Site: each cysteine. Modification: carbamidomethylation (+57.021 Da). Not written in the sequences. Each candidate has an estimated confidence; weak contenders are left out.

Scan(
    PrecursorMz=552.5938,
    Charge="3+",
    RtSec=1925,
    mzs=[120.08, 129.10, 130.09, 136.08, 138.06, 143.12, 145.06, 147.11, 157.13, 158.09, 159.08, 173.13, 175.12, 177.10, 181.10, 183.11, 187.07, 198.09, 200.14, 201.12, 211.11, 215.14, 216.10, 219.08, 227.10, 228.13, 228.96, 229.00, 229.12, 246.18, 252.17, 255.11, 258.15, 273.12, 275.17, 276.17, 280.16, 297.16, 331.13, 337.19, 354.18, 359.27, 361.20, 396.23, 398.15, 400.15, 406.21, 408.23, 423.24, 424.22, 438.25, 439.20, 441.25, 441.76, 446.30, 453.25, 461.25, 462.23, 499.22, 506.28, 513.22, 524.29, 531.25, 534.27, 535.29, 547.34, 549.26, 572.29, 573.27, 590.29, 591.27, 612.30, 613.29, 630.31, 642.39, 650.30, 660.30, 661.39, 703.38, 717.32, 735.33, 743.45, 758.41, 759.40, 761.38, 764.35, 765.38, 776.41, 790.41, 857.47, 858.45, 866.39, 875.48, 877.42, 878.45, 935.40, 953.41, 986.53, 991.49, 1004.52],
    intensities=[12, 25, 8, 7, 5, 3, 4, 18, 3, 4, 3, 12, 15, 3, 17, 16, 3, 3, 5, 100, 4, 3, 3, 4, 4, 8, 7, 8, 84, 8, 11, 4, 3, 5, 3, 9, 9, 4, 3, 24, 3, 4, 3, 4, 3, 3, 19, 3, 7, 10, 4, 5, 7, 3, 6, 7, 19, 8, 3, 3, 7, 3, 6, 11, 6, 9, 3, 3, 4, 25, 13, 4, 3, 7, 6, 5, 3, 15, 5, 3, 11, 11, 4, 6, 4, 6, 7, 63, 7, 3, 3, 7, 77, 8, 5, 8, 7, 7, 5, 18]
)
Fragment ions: {"y5+": 590.29, "y4+": 461.25, "y1+": 175.12, "b5+": 591.27, "Imm-F": 120.08, "b7+": 735.33, "y2+": 276.17, "b9-H2O+": 935.40, "b4+": 462.23, "y7+": 790.41, "b8+": 866.39, "b9+": 953.41, "y14++": 764.35, "y6+": 703.38, "y1-NH3+": 158.09, "b5-H2O+": 573.27, "b3-H2O+": 297.16, "b7-H2O+": 717.32, "y5-H2O+": 572.29, "b6-H2O+": 660.30}
Peptide: KGEFESGMSLEGQTR (confident)
Modified residues: none; Molecular formula: C68H110N20O26S; Calculated mass: 1654.7621 Da; Mass error: -1.5 ppm; Intensity explained: 17%; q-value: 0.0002

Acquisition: Recorded for this sample: organism: Metallosphaera javensis; material: whole cells; treatment: none (host monoculture). Digestion protease: trypsin. These are HCD spectra acquired on Orbitrap Exploris 480.